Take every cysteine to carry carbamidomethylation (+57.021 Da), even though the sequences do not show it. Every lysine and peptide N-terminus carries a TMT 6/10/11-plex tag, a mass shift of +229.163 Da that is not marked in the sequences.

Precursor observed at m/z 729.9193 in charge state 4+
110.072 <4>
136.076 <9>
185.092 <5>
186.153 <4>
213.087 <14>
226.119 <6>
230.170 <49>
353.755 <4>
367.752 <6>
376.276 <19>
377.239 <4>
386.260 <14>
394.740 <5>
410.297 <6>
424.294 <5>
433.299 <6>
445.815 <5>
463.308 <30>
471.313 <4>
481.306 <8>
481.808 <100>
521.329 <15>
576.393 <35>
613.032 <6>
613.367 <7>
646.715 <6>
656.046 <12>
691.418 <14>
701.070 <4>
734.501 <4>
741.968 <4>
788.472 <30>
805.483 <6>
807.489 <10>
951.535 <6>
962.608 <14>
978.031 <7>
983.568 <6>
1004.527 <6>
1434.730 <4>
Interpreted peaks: 376.276 y1 +K, 463.308 y2 +S, 576.393 y3 +L, 691.418 y4 +D, 788.472 y5 +P, 394.740 y5++, 951.535 y6 +Y, 1434.730 y10, 978.031 y12++ +YK, 377.239 b1 +F, 734.501 b2 +K, 367.752 b2++, 424.294 b3++ +L, 962.608 b4 +N[+0.9840], 481.808 b4++, 741.968 b6++ +YK, 613.032 b9+++ +PQE, 983.568 b10++ +E, 656.046 b10+++, 185.092 PD-CO internal, 213.087 PD internal, 226.119 PQ internal, 521.329 YK internal, 136.076 imm(Y), 230.170 cleaved tag, 613.367 b9+++ iso1
Possible peptides:
- FKLN[+0.9840]YKPQEEYPDLSK | 99%
Modified residues: deamidation on N4 | Calculated monoisotopic mass: 2915.6456 Da | Precursor mass error: +0.9 ppm | Backbone bonds with an ion: 12 of 15 | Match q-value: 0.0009 | Protein: Creatine kinase M-type (Ckm, P07310) | Residues: 10-25 | Taxon: Mus musculus

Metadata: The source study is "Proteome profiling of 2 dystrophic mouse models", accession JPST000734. The specimen is from Mus musculus. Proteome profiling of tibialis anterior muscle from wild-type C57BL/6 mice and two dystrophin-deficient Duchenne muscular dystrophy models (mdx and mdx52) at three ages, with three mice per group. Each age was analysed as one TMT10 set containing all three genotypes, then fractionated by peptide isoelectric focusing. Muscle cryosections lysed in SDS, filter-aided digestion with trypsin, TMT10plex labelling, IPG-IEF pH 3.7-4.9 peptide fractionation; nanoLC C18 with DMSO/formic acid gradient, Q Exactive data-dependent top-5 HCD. Conditions of this sample: strain: C57BL/6 background; material: tibialis anterior muscle; health: mixed: healthy and Duchenne muscular dystrophy models; time: 16 weeks of age; multiplexed genotypes: wild type, mdx, mdx52 (3 mice each); fraction: IEF fraction 69. Cleavage enzyme: trypsin. Fragment spectra were generated by HCD and measured on Q Exactive.